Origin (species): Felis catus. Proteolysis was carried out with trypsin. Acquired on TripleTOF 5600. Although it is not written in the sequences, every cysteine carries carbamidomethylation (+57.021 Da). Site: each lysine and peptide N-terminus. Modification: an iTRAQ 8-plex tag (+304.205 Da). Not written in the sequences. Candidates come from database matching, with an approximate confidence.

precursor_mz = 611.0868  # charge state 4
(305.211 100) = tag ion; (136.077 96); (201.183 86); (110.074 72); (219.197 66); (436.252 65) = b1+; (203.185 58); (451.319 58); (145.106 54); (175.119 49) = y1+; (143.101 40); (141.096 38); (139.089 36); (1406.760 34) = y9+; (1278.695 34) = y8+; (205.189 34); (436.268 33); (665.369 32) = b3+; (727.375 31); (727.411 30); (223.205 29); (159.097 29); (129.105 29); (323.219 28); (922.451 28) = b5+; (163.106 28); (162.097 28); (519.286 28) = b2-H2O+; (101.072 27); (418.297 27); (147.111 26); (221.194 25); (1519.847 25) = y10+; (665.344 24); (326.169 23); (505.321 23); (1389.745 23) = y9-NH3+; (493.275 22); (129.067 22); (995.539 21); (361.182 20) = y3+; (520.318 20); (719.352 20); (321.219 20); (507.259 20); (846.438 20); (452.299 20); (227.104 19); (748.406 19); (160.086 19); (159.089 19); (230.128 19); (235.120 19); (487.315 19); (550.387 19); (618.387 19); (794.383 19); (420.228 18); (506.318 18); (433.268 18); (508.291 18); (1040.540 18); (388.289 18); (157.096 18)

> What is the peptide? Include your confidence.
  MTQEQLQNELEKGER [90%]

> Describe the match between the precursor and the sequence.
Error +13.9 ppm vs. calculated m/z 611.0783.